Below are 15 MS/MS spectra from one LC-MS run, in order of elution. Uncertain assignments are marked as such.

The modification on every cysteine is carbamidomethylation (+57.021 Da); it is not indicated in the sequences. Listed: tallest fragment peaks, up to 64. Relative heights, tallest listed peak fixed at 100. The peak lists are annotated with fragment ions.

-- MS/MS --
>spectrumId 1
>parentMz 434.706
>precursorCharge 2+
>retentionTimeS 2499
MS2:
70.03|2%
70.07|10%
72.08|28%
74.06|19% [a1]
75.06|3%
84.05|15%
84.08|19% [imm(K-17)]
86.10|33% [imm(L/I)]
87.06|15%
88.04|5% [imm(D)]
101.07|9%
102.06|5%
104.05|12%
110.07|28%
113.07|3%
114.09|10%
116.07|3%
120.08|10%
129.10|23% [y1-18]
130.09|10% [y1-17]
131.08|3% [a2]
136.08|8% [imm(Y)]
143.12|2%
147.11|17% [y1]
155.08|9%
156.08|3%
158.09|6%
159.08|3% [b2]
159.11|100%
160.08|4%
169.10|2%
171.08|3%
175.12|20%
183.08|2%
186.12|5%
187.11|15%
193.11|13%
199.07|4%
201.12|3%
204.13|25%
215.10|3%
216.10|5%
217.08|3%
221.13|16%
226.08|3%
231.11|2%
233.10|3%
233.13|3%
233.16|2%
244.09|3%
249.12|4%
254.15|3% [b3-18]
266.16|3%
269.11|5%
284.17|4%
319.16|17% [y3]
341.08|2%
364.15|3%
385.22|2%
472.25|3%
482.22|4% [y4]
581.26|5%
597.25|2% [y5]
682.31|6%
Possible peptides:
- TGLDYGDK - 0.98
Modified residues: none | Monoisotopic mass: 867.3974 Da | Residues whose order the peaks leave open: T1-G2, G6-D7

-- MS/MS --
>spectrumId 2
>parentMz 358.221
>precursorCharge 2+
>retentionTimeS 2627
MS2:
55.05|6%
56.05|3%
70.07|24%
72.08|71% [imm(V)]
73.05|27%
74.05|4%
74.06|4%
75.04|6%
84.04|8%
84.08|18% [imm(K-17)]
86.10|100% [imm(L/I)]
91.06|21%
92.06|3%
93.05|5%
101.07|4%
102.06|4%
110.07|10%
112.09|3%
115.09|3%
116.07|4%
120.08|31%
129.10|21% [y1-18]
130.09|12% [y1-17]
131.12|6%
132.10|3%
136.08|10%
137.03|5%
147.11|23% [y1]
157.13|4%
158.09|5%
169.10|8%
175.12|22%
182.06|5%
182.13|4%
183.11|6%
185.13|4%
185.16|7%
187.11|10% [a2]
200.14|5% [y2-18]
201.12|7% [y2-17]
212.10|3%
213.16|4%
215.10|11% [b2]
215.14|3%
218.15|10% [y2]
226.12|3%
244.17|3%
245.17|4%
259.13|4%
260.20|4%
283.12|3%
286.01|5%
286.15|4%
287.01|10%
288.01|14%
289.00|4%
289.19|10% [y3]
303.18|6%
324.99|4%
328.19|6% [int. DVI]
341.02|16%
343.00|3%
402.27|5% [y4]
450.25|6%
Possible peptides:
- VDVIAAK - 0.98
Modified residues: none | Monoisotopic mass: 714.4276 Da | Residues whose order the peaks leave open: V1-D2

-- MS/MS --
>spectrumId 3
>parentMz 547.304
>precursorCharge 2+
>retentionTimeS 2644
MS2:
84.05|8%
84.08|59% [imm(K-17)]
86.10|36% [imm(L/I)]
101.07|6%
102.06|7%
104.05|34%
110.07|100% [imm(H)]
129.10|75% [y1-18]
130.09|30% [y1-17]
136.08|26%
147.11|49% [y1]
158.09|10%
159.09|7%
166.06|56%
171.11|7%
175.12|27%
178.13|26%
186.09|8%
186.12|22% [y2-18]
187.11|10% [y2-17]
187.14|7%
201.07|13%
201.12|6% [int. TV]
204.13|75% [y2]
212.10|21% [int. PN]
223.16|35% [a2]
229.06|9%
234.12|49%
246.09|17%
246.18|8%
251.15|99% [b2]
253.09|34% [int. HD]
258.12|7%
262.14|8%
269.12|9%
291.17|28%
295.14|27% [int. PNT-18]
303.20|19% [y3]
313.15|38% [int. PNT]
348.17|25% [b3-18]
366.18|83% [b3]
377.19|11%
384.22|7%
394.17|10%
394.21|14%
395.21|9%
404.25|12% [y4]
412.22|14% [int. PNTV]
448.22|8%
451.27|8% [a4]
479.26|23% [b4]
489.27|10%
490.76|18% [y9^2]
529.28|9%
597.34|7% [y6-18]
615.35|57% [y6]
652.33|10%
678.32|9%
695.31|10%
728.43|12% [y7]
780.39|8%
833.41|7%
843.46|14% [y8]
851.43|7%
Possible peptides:
- LHDIPNTVGK - 0.99
Modified residues: none | Monoisotopic mass: 1092.5928 Da | Residues whose order the peaks leave open: P5-N6

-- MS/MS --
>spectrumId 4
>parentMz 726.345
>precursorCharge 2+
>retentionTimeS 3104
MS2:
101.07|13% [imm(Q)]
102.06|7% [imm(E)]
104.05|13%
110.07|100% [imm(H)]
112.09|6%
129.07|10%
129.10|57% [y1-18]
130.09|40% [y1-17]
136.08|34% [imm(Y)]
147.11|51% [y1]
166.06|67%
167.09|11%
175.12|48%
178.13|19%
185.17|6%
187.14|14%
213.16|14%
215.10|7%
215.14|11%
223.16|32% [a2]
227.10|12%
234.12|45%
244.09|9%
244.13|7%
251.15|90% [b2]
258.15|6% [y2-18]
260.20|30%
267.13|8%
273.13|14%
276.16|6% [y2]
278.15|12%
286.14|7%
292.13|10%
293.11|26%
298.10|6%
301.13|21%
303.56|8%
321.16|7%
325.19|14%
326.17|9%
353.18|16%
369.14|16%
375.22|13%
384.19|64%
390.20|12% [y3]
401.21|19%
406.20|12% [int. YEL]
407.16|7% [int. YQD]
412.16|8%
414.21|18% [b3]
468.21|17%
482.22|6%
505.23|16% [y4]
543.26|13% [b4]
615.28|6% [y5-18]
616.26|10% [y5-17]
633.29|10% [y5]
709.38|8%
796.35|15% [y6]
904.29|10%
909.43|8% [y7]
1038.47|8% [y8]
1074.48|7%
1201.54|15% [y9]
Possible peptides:
- IHYELYQDNEK - 0.99
Modified residues: none | Monoisotopic mass: 1450.6729 Da | Residues whose order the peaks leave open: I1-H2

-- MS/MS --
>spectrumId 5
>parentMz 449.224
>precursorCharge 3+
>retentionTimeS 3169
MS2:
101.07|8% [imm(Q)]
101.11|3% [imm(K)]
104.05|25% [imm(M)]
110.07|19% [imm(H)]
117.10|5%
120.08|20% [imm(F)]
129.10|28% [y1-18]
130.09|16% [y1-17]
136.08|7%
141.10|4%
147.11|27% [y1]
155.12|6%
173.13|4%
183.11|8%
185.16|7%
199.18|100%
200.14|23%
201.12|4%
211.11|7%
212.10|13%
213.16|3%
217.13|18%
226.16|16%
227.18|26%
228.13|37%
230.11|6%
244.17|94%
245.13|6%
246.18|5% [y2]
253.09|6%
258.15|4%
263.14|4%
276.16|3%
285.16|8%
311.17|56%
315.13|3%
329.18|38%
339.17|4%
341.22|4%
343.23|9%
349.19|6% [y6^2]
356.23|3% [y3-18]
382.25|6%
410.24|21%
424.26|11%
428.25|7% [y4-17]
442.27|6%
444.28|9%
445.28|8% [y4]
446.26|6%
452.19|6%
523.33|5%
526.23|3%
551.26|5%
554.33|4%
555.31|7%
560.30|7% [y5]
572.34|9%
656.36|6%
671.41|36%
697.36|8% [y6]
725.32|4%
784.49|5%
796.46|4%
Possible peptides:
- MPFSSVHDAQVK - 0.90
Modified residues: none | Monoisotopic mass: 1344.6496 Da | Residues whose order the peaks leave open: M1-V6, A9-Q10

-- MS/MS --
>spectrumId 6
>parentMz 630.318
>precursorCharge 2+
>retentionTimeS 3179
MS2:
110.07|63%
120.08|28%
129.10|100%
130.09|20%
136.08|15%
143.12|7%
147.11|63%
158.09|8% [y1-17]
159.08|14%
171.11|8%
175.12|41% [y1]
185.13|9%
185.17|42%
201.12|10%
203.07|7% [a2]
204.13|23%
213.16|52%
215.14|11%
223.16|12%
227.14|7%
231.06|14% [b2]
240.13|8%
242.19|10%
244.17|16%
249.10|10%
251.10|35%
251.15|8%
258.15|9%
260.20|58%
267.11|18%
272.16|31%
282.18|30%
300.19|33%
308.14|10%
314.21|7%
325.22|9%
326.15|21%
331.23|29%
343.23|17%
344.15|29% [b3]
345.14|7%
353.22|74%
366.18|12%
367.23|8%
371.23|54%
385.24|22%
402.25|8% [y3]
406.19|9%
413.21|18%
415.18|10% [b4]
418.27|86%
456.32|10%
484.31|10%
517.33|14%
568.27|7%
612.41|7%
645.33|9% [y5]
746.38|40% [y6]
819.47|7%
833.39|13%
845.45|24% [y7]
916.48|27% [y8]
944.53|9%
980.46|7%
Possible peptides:
- DDIAVTNEVQR - 0.90
Modified residues: none | Monoisotopic mass: 1258.6153 Da | Residues whose order the peaks leave open: N7-E8, V9-Q10

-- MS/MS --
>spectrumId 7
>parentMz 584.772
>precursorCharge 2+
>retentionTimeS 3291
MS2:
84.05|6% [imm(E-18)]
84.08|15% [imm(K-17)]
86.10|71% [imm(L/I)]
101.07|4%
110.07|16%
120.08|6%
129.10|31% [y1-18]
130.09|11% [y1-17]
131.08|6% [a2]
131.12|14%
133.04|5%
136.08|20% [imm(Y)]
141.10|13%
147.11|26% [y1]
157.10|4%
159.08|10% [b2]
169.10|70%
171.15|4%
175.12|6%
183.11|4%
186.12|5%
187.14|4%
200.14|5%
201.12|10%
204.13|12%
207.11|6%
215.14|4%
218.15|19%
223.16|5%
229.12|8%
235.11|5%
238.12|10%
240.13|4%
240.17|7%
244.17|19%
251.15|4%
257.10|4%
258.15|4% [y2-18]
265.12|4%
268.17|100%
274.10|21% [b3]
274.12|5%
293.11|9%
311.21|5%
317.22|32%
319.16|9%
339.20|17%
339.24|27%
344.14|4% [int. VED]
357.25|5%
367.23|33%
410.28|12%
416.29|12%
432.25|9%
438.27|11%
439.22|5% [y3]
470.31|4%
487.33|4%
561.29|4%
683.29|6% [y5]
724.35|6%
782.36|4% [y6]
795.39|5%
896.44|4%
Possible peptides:
- TGDLVEDYEK - 0.99
Modified residues: none | Monoisotopic mass: 1167.5295 Da | Residues whose order the peaks leave open: T1-G2, E6-D7, Y8-E9

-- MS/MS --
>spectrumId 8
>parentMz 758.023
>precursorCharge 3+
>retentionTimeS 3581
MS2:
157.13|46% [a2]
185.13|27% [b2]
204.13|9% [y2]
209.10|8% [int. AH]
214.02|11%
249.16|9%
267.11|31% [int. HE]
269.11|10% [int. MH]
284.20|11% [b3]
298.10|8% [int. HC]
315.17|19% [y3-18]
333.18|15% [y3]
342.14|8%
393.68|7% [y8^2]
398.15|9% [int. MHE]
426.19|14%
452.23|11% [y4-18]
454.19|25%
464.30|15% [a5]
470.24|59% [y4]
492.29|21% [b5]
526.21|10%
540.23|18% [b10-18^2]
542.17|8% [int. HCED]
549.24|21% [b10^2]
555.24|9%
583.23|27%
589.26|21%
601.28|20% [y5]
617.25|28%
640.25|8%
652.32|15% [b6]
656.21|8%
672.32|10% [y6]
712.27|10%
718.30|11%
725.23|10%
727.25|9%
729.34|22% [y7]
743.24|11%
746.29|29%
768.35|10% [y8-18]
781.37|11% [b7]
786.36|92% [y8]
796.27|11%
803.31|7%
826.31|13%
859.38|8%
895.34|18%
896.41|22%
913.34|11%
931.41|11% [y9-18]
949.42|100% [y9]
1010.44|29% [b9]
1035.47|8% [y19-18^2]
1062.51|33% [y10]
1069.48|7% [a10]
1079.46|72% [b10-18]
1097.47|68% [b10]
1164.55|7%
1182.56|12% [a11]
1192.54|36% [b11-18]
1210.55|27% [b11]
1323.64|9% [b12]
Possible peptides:
- AIVAHCEDNSLIYGGAMHEGK - 0.99
Modified residues: only the fixed ones | Monoisotopic mass: 2271.0412 Da | Residues whose order the peaks leave open: A1-I2, A4-H5, D8-N9, G20-K21

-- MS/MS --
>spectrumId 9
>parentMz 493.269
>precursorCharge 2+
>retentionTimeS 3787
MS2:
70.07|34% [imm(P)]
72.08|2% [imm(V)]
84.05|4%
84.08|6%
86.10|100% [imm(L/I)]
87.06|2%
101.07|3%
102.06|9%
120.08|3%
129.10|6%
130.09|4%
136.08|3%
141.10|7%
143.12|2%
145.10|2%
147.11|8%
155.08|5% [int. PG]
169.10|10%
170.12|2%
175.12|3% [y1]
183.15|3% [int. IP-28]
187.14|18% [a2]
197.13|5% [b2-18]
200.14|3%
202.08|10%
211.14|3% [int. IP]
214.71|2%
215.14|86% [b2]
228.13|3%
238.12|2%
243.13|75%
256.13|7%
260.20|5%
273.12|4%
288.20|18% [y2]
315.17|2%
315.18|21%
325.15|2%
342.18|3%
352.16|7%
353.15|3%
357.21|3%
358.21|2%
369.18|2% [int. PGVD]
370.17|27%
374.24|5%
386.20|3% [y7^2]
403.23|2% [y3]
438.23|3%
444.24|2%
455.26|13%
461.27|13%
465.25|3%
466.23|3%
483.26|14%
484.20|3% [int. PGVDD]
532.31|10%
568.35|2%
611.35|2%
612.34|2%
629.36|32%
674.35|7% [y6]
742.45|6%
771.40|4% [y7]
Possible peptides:
- TIPGVDDIR - 0.99
Modified residues: none | Monoisotopic mass: 984.5240 Da | Residues whose order the peaks leave open: T1-I2, G4-D6
Apparently also in the isolation window: LELPASNIK (2+), giving y1 147.11, b2 243.13, y2 260.20, y3 374.24, y4 461.27, y5 532.31, y6 629.36, y7 742.45

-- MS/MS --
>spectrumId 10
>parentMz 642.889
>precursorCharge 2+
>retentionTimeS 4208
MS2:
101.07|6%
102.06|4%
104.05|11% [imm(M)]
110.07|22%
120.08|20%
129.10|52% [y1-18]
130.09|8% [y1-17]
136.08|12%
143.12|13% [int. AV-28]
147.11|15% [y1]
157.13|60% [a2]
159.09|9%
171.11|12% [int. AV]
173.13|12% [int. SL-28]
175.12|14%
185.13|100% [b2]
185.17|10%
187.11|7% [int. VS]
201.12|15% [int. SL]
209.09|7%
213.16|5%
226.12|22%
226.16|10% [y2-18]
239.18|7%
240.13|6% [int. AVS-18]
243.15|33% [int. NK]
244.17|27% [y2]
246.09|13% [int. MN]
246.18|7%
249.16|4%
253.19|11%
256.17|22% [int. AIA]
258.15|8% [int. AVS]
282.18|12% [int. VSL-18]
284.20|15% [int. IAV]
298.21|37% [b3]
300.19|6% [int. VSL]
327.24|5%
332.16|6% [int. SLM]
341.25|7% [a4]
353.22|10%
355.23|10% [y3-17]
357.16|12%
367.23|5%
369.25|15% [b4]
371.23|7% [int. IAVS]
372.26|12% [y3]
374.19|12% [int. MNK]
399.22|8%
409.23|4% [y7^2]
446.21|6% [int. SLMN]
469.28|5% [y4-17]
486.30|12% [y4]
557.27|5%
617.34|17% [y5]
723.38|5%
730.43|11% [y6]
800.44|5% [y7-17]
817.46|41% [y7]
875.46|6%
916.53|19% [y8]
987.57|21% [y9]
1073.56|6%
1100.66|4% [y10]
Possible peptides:
- LAIAVSLMNKPK - 0.99
Modified residues: none | Monoisotopic mass: 1283.7635 Da | Residues whose order the peaks leave open: L1-A2

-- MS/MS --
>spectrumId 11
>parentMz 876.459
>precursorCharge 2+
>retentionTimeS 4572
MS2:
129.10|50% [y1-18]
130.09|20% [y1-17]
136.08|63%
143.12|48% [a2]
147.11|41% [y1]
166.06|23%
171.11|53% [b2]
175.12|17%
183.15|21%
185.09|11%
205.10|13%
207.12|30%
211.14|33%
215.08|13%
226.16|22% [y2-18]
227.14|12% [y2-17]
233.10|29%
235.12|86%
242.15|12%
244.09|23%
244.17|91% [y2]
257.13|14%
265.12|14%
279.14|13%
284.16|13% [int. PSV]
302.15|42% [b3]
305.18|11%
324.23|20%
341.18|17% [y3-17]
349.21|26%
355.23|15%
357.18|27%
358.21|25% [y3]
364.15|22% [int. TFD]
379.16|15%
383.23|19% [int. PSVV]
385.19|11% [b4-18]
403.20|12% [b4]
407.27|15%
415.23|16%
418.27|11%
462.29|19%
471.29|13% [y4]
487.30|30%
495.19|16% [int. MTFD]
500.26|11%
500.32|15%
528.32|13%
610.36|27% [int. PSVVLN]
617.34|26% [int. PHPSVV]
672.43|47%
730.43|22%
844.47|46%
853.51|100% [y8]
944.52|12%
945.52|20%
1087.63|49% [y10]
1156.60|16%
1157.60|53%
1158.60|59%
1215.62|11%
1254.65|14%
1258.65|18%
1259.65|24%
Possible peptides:
- AVMTFDPHPSVVLNPK - 0.99
Modified residues: none | Monoisotopic mass: 1750.9076 Da | Residues whose order the peaks leave open: A1-V2, F5-D6, P7-H8, P9-V12

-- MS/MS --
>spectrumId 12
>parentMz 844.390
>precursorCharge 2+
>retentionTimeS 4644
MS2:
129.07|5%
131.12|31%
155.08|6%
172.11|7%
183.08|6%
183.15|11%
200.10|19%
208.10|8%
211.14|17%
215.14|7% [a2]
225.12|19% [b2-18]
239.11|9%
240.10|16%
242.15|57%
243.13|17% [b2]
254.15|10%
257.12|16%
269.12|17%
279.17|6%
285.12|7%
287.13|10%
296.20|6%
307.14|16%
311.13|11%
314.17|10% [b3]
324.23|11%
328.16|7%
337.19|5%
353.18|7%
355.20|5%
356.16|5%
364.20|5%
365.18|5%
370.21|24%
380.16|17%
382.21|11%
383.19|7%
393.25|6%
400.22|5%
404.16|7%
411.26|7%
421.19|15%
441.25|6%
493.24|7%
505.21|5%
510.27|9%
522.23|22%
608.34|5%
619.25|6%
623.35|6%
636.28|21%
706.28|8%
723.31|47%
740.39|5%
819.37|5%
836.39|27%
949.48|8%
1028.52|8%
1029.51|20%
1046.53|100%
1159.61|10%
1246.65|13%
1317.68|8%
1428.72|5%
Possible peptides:
- IEAISDEGSFTEFDK - 0.60
Apparently also in the isolation window: LQQASLPLLSNTNCK (2+), giving b2 242.15, y2 307.14, b3 370.21, y3 421.19, b4 441.25, y4 522.23, y5 636.28, y6 723.31, y7 836.39, y8 949.48, y9 1046.53, y10 1159.61, y11 1246.65, y12 1317.68

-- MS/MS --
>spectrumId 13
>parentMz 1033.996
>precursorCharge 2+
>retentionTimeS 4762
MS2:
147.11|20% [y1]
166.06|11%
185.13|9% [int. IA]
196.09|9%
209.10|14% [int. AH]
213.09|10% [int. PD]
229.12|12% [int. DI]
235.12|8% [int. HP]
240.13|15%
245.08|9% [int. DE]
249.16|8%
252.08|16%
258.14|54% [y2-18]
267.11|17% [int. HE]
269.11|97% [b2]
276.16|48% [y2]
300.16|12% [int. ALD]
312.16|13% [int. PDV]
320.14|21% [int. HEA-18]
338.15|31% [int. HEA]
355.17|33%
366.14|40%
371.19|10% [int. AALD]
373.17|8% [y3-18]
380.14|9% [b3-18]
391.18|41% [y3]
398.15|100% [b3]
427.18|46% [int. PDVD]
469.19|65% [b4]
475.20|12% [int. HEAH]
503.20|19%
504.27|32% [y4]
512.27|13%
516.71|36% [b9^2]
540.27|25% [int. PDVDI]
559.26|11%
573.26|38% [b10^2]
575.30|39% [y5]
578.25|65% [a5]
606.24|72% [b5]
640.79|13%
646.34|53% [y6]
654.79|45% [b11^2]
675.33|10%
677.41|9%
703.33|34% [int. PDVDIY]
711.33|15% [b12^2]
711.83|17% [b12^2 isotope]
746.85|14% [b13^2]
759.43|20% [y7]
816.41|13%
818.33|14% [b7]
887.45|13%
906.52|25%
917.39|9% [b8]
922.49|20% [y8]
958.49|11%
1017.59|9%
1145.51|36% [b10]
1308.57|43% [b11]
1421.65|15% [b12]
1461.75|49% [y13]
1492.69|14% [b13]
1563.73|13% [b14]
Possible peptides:
- MHEAHPDVDIYIAALDEK - 0.99
Modified residues: none | Monoisotopic mass: 2065.9779 Da | Residues whose order the peaks leave open: M1-H2, P6-D7

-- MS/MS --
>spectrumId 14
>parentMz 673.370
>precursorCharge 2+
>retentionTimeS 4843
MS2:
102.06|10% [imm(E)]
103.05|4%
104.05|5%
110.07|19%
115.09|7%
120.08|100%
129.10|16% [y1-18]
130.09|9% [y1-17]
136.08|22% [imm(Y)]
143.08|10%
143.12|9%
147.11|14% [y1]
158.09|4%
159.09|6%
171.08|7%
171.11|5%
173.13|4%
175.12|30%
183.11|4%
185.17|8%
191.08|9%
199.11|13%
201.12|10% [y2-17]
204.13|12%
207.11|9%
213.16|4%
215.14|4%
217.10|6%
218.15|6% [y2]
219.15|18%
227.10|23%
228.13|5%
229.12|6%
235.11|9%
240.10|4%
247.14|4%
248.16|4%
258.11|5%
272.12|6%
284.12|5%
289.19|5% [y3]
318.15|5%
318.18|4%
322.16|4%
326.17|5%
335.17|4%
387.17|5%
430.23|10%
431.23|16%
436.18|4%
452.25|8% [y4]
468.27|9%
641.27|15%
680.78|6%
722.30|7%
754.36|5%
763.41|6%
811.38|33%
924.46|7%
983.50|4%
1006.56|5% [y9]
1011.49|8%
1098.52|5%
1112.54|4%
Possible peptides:
- IPEVENLVYAAK - 0.90
Modified residues: none | Monoisotopic mass: 1344.7289 Da | Residues whose order the peaks leave open: I1-E3, V4-V8
Apparently also in the isolation window: FSTSIGLGMYDR (2+), giving y1 175.12, b2 235.11, y5 641.27, y6 754.36, y7 811.38, y8 924.46, y9 1011.49, y10 1112.54

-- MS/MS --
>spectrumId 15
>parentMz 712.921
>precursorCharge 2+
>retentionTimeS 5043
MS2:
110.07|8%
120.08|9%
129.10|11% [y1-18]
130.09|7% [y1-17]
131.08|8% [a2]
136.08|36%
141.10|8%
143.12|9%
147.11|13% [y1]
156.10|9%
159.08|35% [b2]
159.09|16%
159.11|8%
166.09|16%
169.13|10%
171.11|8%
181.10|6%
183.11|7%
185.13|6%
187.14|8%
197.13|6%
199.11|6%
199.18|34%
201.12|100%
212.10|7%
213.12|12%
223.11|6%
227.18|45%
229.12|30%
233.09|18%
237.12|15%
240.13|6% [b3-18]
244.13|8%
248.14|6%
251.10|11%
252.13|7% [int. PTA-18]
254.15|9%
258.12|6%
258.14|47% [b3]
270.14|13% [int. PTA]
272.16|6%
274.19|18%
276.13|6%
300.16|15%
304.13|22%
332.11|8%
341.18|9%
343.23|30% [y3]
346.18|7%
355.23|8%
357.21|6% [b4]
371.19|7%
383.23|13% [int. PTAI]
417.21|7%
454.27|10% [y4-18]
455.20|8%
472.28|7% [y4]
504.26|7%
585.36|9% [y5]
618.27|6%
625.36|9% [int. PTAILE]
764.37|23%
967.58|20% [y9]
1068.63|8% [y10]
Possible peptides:
- TGVVTPTAILEPVK - 0.99
Modified residues: none | Monoisotopic mass: 1423.8286 Da | Residues whose order the peaks leave open: T1-G2, P6-I9, P12-V13
Apparently also in the isolation window: DIAASVGISEDALEPYGHYK (3+), giving b2 229.12, b3 300.16, b4 371.19, y4 504.26, y6 764.37

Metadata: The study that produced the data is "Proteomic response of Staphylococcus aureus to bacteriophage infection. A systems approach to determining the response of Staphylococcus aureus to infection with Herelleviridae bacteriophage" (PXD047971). The sample was taken from Staphylococcus aureus. Cells were lysed with lysostaphin and deoxycholate, reduced with TCEP, alkylated with chloroacetamide, precipitated with chloroform-methanol, digested with trypsin and desalted on C18. Analysis was by nanoLC reversed-phase C18 on a Q Exactive HF-X with nano-ESI. Protein cleavage by trypsin.